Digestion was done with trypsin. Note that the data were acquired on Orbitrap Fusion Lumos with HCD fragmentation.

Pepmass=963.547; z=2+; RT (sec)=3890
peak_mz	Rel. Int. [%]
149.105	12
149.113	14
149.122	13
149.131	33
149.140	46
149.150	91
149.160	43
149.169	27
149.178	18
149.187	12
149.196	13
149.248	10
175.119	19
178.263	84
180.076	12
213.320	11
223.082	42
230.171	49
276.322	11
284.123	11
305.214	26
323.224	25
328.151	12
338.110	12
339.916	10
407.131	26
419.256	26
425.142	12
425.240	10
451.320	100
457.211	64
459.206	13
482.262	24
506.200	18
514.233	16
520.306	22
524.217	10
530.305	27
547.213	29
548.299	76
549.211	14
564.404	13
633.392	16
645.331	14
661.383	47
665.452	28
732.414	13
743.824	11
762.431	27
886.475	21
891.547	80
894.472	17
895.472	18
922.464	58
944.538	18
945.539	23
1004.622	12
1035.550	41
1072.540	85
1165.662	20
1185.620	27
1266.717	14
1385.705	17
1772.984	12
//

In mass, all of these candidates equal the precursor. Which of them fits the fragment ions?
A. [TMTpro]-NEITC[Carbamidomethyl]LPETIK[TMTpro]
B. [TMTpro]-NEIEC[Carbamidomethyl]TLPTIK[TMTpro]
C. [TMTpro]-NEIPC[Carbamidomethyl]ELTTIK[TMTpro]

Final answer: A, [TMTpro]-NEITC[Carbamidomethyl]LPETIK[TMTpro].

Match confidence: confident
Fragment matches:
mz,ion
305.21,intact tag
328.15,internal PET
419.26,b1
451.32,y1
520.31,a2
548.30,b2
564.40,y2
633.39,a3
661.38,b3
665.45,y3
762.43,b4
891.55,y5
894.47,a5
895.47,a5 isotope
922.46,b5
1004.62,y6
1035.55,b6